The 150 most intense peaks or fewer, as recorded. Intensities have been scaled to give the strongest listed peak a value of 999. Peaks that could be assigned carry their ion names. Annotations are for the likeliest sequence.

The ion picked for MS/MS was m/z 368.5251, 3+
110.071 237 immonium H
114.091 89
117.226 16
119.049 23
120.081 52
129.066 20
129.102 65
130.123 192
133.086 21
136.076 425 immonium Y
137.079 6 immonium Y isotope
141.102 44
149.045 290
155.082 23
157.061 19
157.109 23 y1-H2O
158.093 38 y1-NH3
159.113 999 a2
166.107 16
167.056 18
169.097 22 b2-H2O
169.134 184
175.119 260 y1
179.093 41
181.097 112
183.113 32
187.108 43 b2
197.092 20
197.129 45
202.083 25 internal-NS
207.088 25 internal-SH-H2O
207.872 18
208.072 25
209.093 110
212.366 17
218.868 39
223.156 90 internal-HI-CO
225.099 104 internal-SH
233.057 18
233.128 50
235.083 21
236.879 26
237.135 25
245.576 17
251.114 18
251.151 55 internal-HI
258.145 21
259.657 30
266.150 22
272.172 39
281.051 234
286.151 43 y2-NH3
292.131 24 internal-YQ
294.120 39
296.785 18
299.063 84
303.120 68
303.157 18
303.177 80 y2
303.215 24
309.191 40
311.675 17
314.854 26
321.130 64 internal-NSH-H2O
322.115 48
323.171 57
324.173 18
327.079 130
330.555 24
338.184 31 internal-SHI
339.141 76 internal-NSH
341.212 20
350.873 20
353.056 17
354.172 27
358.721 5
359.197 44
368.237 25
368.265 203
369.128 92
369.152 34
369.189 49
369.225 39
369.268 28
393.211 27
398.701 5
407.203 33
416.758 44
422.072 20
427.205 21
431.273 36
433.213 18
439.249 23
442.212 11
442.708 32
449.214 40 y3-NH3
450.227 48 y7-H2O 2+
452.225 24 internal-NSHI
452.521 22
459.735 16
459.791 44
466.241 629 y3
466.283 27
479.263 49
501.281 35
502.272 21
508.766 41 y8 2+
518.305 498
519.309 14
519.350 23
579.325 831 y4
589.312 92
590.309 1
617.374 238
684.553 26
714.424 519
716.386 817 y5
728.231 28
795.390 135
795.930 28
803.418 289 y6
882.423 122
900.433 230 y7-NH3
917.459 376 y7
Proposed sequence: SVNSHIYQR (0.99)
Calculated monoisotopic mass: 1102.5520 Da
Precursor error: +1.4 ppm
Intensity explained: 52%
Bond coverage: 8 of 8
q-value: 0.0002
Organism: Homo sapiens
Stretches of unproven order: none
Further peaks fit a co-eluting peptide: EPYPVSGAKR/3 at m/z 368.53, with y2 303.215, y4 431.273, y5 518.305, y6 617.374, y7 714.424

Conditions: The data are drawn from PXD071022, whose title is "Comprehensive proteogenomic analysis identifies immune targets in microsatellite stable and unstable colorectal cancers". Biological source: Homo sapiens. Experimental condition: material: primary tumor tissue (colon); clinical group: colorectal adenocarcinoma; extract: HLA class I peptides (W6/32 immunoprecipitation). The peptides under study were measured in the absence of a protease digestion step. For these measurements the instrument was Orbitrap Ascend.